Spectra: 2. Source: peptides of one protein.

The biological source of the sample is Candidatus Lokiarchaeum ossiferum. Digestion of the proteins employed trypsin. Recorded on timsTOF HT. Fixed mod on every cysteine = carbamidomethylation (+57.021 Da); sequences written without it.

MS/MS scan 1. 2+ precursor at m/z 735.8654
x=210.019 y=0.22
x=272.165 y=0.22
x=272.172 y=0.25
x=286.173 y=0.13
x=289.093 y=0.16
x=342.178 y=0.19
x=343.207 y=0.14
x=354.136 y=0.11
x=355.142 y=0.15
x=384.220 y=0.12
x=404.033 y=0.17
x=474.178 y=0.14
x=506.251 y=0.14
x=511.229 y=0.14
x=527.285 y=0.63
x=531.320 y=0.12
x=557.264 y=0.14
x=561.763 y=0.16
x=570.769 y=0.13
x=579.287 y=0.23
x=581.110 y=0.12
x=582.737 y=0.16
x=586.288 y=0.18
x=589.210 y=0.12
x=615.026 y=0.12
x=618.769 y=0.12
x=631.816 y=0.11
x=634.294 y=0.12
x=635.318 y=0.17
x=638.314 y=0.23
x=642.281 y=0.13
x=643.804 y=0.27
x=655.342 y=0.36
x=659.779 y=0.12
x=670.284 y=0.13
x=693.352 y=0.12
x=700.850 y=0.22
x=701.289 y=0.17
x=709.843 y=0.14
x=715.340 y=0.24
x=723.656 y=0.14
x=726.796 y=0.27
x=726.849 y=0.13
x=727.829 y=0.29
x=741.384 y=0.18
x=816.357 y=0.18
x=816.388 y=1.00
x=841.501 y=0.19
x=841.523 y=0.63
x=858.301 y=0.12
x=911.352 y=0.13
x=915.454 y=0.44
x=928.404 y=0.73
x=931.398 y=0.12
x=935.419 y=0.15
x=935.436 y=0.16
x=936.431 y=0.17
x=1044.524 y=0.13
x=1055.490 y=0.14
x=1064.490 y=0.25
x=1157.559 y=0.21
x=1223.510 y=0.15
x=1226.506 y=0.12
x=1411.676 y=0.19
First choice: ALENQVTEENAPR (0.99)
Peaks accounted for:
x=210.019 y=0.22 <?>
x=272.165 y=0.22 <?>
x=272.172 y=0.25 <y(2)>
x=286.173 y=0.13 <a(3)>
x=289.093 y=0.16 <?>
x=342.178 y=0.19 <int NQV>
x=343.207 y=0.14 <y(3)>
x=354.136 y=0.11 <?>
x=355.142 y=0.15 <?>
x=384.220 y=0.12 <?>
x=404.033 y=0.17 <?>
x=474.178 y=0.14 <?>
x=506.251 y=0.14 <?>
x=511.229 y=0.14 <?>
x=527.285 y=0.63 <?>
x=531.320 y=0.12 <?>
x=557.264 y=0.14 <?>
x=561.763 y=0.16 <?>
x=570.769 y=0.13 <y(10)-NH3++>
x=579.287 y=0.23 <y(10)++>
x=581.110 y=0.12 <?>
x=582.737 y=0.16 <?>
x=586.288 y=0.18 <?>
x=589.210 y=0.12 <?>
x=615.026 y=0.12 <?>
x=618.769 y=0.12 <?>
x=631.816 y=0.11 <?>
x=634.294 y=0.12 <?>
x=635.318 y=0.17 <?>
x=638.314 y=0.23 <b(6)-NH3>
x=642.281 y=0.13 <?>
x=643.804 y=0.27 <y(11)++>
x=655.342 y=0.36 <b(6)>
x=659.779 y=0.12 <?>
x=670.284 y=0.13 <?>
x=693.352 y=0.12 <?>
x=700.850 y=0.22 <?>
x=701.289 y=0.17 <?>
x=709.843 y=0.14 <?>
x=715.340 y=0.24 <y(6)>
x=723.656 y=0.14 <?>
x=726.796 y=0.27 <?>
x=726.849 y=0.13 <?>
x=727.829 y=0.29 <?>
x=741.384 y=0.18 <?>
x=816.357 y=0.18 <?>
x=816.388 y=1.00 <y(7)>
x=841.501 y=0.19 <?>
x=841.523 y=0.63 <?>
x=858.301 y=0.12 <?>
x=911.352 y=0.13 <?>
x=915.454 y=0.44 <y(8)>
x=928.404 y=0.73 <?>
x=931.398 y=0.12 <?>
x=935.419 y=0.15 <?>
x=935.436 y=0.16 <?>
x=936.431 y=0.17 <?>
x=1044.524 y=0.13 <?>
x=1055.490 y=0.14 <?>
x=1064.490 y=0.25 <?>
x=1157.559 y=0.21 <y(10)>
x=1223.510 y=0.15 <?>
x=1226.506 y=0.12 <?>
x=1411.676 y=0.19 <?>

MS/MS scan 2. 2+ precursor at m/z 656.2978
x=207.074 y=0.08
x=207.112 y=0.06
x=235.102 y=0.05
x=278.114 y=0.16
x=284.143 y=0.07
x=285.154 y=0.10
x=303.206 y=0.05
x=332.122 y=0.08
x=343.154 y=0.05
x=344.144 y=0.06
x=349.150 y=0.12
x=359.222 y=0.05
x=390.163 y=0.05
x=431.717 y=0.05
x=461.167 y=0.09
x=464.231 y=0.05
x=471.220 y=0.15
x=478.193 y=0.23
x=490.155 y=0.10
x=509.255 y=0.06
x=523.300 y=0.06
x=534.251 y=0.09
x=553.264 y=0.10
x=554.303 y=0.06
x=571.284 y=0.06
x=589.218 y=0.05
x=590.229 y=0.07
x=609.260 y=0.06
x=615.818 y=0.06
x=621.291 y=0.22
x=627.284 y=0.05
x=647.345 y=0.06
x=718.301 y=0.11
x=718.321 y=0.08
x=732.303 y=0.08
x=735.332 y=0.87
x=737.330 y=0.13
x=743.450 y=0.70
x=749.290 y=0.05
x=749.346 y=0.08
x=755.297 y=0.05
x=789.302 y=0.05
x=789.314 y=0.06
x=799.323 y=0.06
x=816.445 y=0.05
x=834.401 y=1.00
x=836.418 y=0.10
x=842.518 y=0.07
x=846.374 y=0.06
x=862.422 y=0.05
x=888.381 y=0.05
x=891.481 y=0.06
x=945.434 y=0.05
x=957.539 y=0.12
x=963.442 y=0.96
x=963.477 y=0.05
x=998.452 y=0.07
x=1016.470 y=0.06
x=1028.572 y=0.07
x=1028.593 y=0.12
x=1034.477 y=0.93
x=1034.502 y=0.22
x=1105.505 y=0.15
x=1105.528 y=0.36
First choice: [Carbamyl]-YAAEVNMDEVK (0.85)
Peaks accounted for:
x=207.074 y=0.08 <b(1)>
x=207.112 y=0.06 <?>
x=235.102 y=0.05 <?>
x=278.114 y=0.16 <b(2)>
x=284.143 y=0.07 <?>
x=285.154 y=0.10 <?>
x=303.206 y=0.05 <?>
x=332.122 y=0.08 <?>
x=343.154 y=0.05 <?>
x=344.144 y=0.06 <int DEV>
x=349.150 y=0.12 <b(3)>
x=359.222 y=0.05 <?>
x=390.163 y=0.05 <?>
x=431.717 y=0.05 <?>
x=461.167 y=0.09 <?>
x=464.231 y=0.05 <?>
x=471.220 y=0.15 <?>
x=478.193 y=0.23 <b(4)>
x=490.155 y=0.10 <?>
x=509.255 y=0.06 <?>
x=523.300 y=0.06 <?>
x=534.251 y=0.09 <?>
x=553.264 y=0.10 <y(10)++>
x=554.303 y=0.06 <?>
x=571.284 y=0.06 <?>
x=589.218 y=0.05 <?>
x=590.229 y=0.07 <?>
x=609.260 y=0.06 <?>
x=615.818 y=0.06 <?>
x=621.291 y=0.22 <y(5)>
x=627.284 y=0.05 <?>
x=647.345 y=0.06 <?>
x=718.301 y=0.11 <y(6)-NH3>
x=718.321 y=0.08 <?>
x=732.303 y=0.08 <?>
x=735.332 y=0.87 <y(6)>
x=737.330 y=0.13 <?>
x=743.450 y=0.70 <?>
x=749.290 y=0.05 <?>
x=749.346 y=0.08 <?>
x=755.297 y=0.05 <?>
x=789.302 y=0.05 <?>
x=789.314 y=0.06 <?>
x=799.323 y=0.06 <?>
x=816.445 y=0.05 <?>
x=834.401 y=1.00 <y(7)>
x=836.418 y=0.10 <?>
x=842.518 y=0.07 <?>
x=846.374 y=0.06 <?>
x=862.422 y=0.05 <?>
x=888.381 y=0.05 <?>
x=891.481 y=0.06 <?>
x=945.434 y=0.05 <y(8)-H2O>
x=957.539 y=0.12 <?>
x=963.442 y=0.96 <y(8)>
x=963.477 y=0.05 <?>
x=998.452 y=0.07 <?>
x=1016.470 y=0.06 <y(9)-H2O>
x=1028.572 y=0.07 <?>
x=1028.593 y=0.12 <?>
x=1034.477 y=0.93 <y(9)>
x=1034.502 y=0.22 <?>
x=1105.505 y=0.15 <?>
x=1105.528 y=0.36 <y(10)>

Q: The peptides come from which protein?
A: Glutamate dehydrogenase (NEF87_004432, A0ABY6HZ48).

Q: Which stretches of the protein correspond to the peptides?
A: YAAEVNMDEVK (75-85), ALENQVTEENAPR (296-308).

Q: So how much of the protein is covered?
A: 24 of 418 residues (6%).